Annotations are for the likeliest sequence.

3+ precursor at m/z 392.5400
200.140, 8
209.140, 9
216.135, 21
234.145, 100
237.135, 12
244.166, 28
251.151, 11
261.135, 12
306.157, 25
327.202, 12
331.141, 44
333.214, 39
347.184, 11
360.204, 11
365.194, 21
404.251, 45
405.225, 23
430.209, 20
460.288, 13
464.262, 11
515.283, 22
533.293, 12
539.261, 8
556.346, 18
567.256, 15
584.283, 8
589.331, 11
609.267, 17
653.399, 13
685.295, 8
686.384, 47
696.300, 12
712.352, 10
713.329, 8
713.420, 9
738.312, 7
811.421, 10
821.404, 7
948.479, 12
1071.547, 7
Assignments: no ion series assigned
Candidates, best first: no reliable match
Observed mass: 1174.598 Da

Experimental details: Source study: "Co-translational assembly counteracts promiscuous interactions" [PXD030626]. The biological material was derived from Saccharomyces cerevisiae. Conditions of this sample: material: affinity pull-down eluate. Enzymatic digestion was performed using trypsin. Data were collected on Orbitrap Fusion Lumos. Fragment peaks have been charge-reduced to 1+ wherever their charge could be determined.